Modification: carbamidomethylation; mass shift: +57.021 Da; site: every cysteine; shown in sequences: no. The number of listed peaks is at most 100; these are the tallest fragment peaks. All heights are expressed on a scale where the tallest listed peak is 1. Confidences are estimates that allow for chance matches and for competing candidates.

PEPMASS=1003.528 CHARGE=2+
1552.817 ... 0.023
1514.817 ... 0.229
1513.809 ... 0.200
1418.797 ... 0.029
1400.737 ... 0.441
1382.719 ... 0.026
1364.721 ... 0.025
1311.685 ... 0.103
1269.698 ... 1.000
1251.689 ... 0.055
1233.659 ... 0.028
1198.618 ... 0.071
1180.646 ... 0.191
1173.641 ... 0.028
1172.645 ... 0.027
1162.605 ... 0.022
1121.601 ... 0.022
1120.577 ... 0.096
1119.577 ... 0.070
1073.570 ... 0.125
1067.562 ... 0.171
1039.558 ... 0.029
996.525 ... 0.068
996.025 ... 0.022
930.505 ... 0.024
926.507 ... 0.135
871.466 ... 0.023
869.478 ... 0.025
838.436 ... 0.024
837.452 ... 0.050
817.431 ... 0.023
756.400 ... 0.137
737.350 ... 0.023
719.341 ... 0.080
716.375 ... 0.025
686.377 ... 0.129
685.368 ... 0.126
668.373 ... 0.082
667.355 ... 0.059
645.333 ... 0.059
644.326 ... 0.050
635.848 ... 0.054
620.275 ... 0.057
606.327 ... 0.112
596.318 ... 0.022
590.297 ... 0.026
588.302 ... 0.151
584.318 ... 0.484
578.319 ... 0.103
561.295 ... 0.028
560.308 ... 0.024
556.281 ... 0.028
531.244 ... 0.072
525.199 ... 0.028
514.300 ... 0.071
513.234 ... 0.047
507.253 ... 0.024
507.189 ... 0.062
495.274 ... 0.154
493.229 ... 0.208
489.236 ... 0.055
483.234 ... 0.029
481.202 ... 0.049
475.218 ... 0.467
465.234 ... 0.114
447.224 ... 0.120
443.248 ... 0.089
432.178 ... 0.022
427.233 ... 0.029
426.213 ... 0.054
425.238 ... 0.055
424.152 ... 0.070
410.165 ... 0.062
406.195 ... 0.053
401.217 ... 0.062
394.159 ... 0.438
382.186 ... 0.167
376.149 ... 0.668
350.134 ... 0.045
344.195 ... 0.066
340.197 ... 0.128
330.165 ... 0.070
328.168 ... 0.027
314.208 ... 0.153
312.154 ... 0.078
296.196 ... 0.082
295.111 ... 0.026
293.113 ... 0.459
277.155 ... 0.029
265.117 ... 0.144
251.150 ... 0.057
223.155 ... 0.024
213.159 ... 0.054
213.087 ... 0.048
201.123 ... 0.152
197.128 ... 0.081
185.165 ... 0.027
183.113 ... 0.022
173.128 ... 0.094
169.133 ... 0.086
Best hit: YETVIMPVFGIATPFHIA
Assignment confidence: 99%
Mods: none
Formula: C97H144N20O24S
Theoretical neutral mass: 2005.0383 Da
Taxon: Homo sapiens
Measured neutral mass: 2005.041 Da
Stretches of unproven order: Y1-E2, P14-F15, H16-A18
Peak labels: 169.133: int. PV-CO; 173.128: int. TV-CO; 183.113: int. TV-H2O; 185.165: int. VI-CO; 197.128: int. PV; 201.123: int. TV; 213.159: int. VI; 223.155: int. HI-CO; 251.150: int. HI; 265.117: a(2); 293.113: b(2); 296.196: int. TVI-H2O; 312.154: int. ETV-H2O; 314.208: int. TVI; 328.168: int. MPV; 330.165: int. ETV; 340.197: y(3); 344.195: int. PVF; 376.149: b(3)-H2O; 382.186: int. PFH; 394.159: b(3); 401.217: int. PVFG; 443.248: int. ETVI; 465.234: a(4); 475.218: b(4)-H2O; 483.234: int. TPFH; 493.229: b(4); 514.300: int. PVFGI; 584.318: y(5); 588.302: b(5)-H2O; 667.355: y(6)-H2O; 685.368: y(6); 719.341: b(6)-H2O; 737.350: b(6); 756.400: y(7); 869.478: y(8); 926.507: y(9); 1073.570: y(10); 1172.645: y(11); 1173.641: y(11) isotope; 1251.689: y(12)-H2O; 1269.698: y(12); 1382.719: y(13)-H2O; 1400.737: y(13); 1513.809: y(14); 1514.817: y(14) isotope

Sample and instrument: The biological source of the sample is Homo sapiens. The sample: strain: LoVo. Note that fragmentation was by HCD.